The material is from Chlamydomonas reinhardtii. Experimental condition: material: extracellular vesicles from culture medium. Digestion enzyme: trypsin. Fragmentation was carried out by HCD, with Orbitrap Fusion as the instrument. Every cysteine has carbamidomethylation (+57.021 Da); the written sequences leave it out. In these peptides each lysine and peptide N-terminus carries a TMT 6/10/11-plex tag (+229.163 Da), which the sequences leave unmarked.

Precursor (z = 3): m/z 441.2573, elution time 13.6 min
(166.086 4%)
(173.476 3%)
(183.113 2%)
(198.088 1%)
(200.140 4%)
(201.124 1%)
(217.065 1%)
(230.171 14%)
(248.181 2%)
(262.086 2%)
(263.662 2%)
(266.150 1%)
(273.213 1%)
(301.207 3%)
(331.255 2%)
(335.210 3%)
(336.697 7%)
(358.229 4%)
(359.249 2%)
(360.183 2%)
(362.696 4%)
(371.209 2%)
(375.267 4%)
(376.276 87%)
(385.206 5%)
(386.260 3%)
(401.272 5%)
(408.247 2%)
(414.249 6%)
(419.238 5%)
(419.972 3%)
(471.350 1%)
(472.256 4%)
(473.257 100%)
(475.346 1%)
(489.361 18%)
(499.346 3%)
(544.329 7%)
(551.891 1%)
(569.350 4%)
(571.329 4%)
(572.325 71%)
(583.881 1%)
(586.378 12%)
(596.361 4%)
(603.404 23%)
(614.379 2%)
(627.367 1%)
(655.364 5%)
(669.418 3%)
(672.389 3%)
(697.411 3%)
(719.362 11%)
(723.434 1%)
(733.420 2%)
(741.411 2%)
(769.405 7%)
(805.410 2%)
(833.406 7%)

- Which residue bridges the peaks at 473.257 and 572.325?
  The distance between the peaks is 99.068, which fits the residue mass of valine (V), 99.068.

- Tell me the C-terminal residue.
  Lysine, K.

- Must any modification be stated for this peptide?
  Yes, it bears oxidation on M5.

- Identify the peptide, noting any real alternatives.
    AGDVM[Oxidation]NIK	99%

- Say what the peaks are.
  * 376.28 = y1
* 489.36 = y2
* 603.40 = y3
* 301.21 = b1
* 358.23 = b2
* 473.26 = b3
* 572.33 = b4
* 719.36 = b5
* 833.41 = b6
* 359.25 = y1-NH3
* 471.35 = y2-H2O
* 586.38 = y3-NH3
* 733.42 = y4-NH3
* 655.36 = b5-CH4SO
* 769.41 = b6-CH4SO
* 273.21 = a1
* 544.33 = a4
* 805.41 = a6
* 262.09 = internal-M[Oxidation]N
* 230.17 = tag ion

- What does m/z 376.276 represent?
  The signal at m/z 376.276 is annotated y1: the last residue (K), charge 1+.

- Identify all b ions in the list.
  b1, b2, b3, b4, b5 and b6.